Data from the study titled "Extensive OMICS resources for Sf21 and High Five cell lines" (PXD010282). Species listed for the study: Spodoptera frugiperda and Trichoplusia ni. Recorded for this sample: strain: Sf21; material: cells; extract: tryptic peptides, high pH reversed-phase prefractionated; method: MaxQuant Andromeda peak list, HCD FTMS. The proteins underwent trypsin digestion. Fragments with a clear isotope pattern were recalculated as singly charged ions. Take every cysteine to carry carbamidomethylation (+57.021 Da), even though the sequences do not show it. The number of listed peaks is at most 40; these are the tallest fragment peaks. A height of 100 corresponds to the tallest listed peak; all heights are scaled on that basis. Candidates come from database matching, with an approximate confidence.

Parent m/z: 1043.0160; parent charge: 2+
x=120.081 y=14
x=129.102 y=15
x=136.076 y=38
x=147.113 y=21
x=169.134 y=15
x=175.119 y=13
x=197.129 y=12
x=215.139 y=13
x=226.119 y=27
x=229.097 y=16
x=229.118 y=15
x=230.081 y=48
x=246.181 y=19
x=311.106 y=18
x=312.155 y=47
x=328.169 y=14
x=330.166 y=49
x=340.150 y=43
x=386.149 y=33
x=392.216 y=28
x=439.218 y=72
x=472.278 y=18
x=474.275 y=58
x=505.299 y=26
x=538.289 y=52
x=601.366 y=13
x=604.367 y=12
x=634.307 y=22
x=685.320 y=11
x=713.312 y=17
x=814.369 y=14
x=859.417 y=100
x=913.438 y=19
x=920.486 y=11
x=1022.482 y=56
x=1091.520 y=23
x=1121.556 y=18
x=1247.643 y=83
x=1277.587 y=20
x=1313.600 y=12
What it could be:
* IDTLMYNLVYPQCPMVK (0.99)
Mods: only the fixed ones
Elemental formula: C94H149N21O26S3
Calculated mass: 2084.0145 Da
Precursor mass error: +1.4 ppm
Share of listed intensity explained: 45%
Cleavages seen: 9 of 16
Neutral mass: 2084.017 Da
Matched peaks: 129.10: y1-H2O; 136.08: immonium Y; 147.11: y1; 229.12: b2; 246.18: y2; 312.16: b3-H2O; 328.17: internal PMV; 330.17: b3; 386.15: internal PQC; 474.28: y4; 634.31: y5; 713.31: internal PQCPMV; 859.42: y7; 1022.48: y8; 1121.56: y9